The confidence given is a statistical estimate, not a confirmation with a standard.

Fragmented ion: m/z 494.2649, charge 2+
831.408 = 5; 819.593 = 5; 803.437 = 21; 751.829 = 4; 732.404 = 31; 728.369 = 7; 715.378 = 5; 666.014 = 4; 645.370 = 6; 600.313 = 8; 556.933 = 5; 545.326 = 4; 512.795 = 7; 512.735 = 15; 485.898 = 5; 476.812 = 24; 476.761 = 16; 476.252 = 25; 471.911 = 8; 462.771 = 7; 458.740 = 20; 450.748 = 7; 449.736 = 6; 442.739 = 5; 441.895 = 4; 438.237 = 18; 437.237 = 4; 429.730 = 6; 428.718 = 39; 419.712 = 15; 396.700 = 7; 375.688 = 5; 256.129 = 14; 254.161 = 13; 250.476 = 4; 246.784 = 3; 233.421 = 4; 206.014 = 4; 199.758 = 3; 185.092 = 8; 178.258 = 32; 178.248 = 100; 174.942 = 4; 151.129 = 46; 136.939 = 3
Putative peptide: SPASTRQQI
Confidence in the match: almost certain
Modifications: none
Elemental formula: C40H70N14O15
Calculated monoisotopic mass: 986.5145 Da
Precursor error: +0.7 ppm
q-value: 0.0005
Order taken from the database: T5-R6
Peak labels:
831.408 = 5 = none; 819.593 = 5 = none; 803.437 = 21 = y7; 751.829 = 4 = none; 732.404 = 31 = y6; 728.369 = 7 = b7; 715.378 = 5 = y6-NH3; 666.014 = 4 = none; 645.370 = 6 = y5; 600.313 = 8 = b6; 556.933 = 5 = none; 545.326 = 4 = none; 512.795 = 7 = none; 512.735 = 15 = none; 485.898 = 5 = none; 476.812 = 24 = none; 476.761 = 16 = none; 476.252 = 25 = none; 471.911 = 8 = none; 462.771 = 7 = none; 458.740 = 20 = none; 450.748 = 7 = y8 2+; 449.736 = 6 = none; 442.739 = 5 = none; 441.895 = 4 = none; 438.237 = 18 = none; 437.237 = 4 = none; 429.730 = 6 = none; 428.718 = 39 = b8 2+; 419.712 = 15 = b8-H2O 2+; 396.700 = 7 = none; 375.688 = 5 = none; 256.129 = 14 = b3; 254.161 = 13 = none; 250.476 = 4 = none; 246.784 = 3 = none; 233.421 = 4 = none; 206.014 = 4 = none; 199.758 = 3 = none; 185.092 = 8 = b2; 178.258 = 32 = none; 178.248 = 100 = none; 174.942 = 4 = none; 151.129 = 46 = none; 136.939 = 3 = none

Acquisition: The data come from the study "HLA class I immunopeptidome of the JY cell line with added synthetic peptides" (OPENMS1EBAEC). Sample: Homo sapiens. Sample details: strain: JY cell line. These are peptides measured without any protease digest. Fragment ions were generated by CID.